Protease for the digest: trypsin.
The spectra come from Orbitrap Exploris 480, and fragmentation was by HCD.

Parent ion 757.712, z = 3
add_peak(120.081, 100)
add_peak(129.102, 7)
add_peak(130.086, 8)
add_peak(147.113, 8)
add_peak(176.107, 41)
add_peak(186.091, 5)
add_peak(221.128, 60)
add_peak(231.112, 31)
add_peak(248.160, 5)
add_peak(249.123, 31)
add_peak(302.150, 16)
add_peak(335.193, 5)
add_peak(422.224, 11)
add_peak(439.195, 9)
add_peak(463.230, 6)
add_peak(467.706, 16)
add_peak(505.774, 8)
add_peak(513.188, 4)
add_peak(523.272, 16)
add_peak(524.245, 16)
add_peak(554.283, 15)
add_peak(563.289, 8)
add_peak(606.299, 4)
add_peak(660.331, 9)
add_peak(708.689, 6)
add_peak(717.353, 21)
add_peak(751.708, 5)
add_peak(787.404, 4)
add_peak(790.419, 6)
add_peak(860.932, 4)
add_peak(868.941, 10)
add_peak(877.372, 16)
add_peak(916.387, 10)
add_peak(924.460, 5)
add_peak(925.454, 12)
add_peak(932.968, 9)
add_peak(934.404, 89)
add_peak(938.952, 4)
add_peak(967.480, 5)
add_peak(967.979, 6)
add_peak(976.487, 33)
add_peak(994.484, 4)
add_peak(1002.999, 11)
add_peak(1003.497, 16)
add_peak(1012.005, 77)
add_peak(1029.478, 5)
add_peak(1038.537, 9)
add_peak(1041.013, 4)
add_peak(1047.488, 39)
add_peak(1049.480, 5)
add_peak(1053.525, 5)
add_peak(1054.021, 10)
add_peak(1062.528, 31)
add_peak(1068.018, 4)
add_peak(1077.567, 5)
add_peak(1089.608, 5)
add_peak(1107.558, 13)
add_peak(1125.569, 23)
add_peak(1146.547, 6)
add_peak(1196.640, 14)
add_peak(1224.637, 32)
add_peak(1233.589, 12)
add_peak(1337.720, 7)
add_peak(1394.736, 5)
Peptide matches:
1) FTASQYRALSVLGC(cam)GHTSSTK	firm, 99%
Chemical formula: C97H155N29O32S
Neutral mass: 2270.114 Da
Cleavage: one end was not made by the enzyme
Order taken from the database: R7-A8
Explained peaks: imm. F (120.081), y1-H2O (129.102), y1-NH3 (130.086), y1 (147.113), a2 (221.128), b2-H2O (231.112), y2 (248.160), b2 (249.123), b3-H2O (302.150), y3 (335.193), y4 (422.224), y8++ (439.195), b8++ (463.230), y9++ (467.706), y5 (523.272), y10++ (524.245), b10-H2O++ (554.283), b10++ (563.289), y6 (660.331), y20+++ (708.689), y7 (717.353), prec-H2O+++ (751.708), y15++ (787.404), y16++ (868.941), y9-H2O (916.387), y17-NH3++ (924.460), b8 (925.454), y17++ (932.968), y9 (934.404), y18-H2O++ (967.480), y18-NH3++ (967.979), y18++ (976.487), y19-H2O++ (1002.999), y19-H2O++ M+1 (1003.497), y19++ (1012.005), y10-H2O (1029.478), b9 (1038.537), y10 (1047.488), y20-H2O++ (1053.525), y20-H2O++ M+1 (1054.021), y20++ (1062.528), b10-H2O (1107.558), b10 (1125.569), y11 (1146.547), a11 (1196.640), b11 (1224.637), y12 (1233.589), b12 (1337.720), b13 (1394.736)